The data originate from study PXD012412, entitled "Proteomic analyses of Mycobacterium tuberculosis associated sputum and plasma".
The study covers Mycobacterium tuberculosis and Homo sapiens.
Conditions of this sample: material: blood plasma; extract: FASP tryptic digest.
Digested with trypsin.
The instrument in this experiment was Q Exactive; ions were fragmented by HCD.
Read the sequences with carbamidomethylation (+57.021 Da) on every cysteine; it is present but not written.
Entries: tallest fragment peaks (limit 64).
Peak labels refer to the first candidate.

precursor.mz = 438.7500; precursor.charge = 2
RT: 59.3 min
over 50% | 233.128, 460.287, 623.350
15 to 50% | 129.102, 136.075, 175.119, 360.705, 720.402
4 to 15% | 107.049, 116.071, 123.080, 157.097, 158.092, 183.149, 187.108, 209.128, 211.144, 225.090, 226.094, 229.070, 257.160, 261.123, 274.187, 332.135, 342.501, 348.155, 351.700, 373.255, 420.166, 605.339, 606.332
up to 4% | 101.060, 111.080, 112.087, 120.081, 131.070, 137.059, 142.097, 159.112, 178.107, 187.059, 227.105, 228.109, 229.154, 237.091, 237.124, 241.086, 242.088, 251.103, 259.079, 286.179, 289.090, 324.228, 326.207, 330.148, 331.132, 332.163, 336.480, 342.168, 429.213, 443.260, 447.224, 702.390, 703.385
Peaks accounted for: y1+ +R = 175.12; y2+ +V = 274.19; y3+ +V = 373.26; y4+ +S = 460.29; y5+ +Y = 623.35; y6+ +P = 720.40; y6++ = 360.71; b1+ +[Carbamyl]-L = 157.10; y1-NH3+ = 158.09; y2-NH3+ = 257.16; y4-NH3+ = 443.26; y5-H2O+ = 605.34; y6-H2O++ = 351.70; a1+ = 129.10; internal SV-CO = 159.11; internal SV = 187.11; internal PY-CO = 233.13; internal YS = 251.10; internal PY = 261.12; internal PYS = 348.16; internal PYSV = 447.22; R-NH3 immonium = 112.09; Y immonium = 136.08
Likeliest peptide: [Carbamyl]-LPYSVVR [0.45]; [Carbamyl]-IPYSVVR [0.45]
Measured neutral mass: 875.485 Da